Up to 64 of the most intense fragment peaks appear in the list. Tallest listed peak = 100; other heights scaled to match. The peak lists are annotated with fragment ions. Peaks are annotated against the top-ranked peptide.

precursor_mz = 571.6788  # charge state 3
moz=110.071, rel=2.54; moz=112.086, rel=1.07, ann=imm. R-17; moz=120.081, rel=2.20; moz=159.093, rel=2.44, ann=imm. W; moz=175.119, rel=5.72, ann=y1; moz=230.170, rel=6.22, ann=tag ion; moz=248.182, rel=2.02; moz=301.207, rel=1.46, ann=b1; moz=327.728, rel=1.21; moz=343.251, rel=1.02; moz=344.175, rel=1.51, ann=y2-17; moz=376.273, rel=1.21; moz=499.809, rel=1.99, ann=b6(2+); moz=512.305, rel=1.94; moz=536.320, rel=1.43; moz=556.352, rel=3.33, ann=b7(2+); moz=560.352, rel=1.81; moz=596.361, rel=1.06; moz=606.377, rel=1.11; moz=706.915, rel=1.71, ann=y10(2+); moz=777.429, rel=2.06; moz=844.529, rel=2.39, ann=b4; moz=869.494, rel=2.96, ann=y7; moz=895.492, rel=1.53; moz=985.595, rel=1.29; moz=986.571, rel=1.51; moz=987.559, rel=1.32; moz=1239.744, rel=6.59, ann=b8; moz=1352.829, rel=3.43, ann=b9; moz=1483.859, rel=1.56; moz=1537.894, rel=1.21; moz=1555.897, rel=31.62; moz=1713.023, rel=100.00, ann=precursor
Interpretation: [+229.1629]-AGK[+229.1629]EPGLQIWR
Chance of being right: 99%
Modifications: a TMT 6/10/11-plex tag on the N-terminus and a TMT 6/10/11-plex tag on K3
Elemental formula: C73[13C]8H131N19[15N]2O19
Mass error: +0.4 ppm
Backbone bonds with an ion: 7 of 10
Order not shown by the fragments: G2-E4, P5-G6

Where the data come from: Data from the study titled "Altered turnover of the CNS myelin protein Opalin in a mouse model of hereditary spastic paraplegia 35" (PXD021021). The sample was taken from Mus musculus. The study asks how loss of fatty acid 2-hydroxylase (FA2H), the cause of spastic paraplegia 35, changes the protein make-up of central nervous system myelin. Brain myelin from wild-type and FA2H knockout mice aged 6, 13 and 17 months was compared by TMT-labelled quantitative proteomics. Experimental condition: material: brain myelin; mixed conditions: wild type and FA2H knockout at 6, 13 and 17 months. The protease used was trypsin. Tandem mass spectra were obtained on LTQ Orbitrap Velos. Fragments with a clear isotope pattern were recalculated as singly charged ions.